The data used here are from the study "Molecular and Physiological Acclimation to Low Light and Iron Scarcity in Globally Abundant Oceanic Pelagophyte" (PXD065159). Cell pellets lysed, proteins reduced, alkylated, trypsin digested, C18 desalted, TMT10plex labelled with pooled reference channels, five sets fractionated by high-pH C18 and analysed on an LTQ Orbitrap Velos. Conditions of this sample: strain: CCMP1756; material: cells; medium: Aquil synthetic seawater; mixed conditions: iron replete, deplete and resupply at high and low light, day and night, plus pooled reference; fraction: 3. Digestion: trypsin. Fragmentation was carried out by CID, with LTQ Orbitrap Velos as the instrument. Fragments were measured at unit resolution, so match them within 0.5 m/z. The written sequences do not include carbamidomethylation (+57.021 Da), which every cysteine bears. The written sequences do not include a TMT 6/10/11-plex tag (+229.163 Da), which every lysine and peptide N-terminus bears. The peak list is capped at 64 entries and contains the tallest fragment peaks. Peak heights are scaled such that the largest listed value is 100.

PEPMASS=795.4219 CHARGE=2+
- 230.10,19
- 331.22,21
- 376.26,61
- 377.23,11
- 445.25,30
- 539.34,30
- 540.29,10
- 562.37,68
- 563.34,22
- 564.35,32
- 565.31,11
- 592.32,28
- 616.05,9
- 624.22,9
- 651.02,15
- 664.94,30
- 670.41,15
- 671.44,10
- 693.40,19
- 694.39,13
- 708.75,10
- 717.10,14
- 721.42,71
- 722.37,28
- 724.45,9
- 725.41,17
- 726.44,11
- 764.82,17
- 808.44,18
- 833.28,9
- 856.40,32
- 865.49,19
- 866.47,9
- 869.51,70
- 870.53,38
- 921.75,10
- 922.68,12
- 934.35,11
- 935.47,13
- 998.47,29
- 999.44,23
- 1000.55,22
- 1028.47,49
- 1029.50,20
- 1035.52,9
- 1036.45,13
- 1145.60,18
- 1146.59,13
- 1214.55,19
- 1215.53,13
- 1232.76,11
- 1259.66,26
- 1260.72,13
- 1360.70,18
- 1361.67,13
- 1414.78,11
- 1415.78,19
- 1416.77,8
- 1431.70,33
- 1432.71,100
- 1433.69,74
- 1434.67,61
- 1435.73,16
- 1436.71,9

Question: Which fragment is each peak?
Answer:
  331.22 b1
  376.26 y1
  377.23 y1 M+1
  445.25 b2
  562.37 y2
  563.34 y2 M+1
  564.35 a3
  592.32 b3
  693.40 a4
  721.42 b4
  722.37 b4 M+1
  725.41 y3
  808.44 b5
  865.49 b6
  866.47 b6 M+1
  869.51 y5
  870.53 y5 M+1
  998.47 y6
  999.44 y6 M+1
  1028.47 b7
  1029.50 b7 M+1
  1145.60 y7
  1146.59 y7 M+1
  1214.55 b8
  1215.53 b8 M+1
  1259.66 y8
  1260.72 y8 M+1

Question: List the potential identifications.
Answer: TNFESGYWK (firm)

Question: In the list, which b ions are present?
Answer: b1, b2, b3, b4, b5, b6, b7 and b8.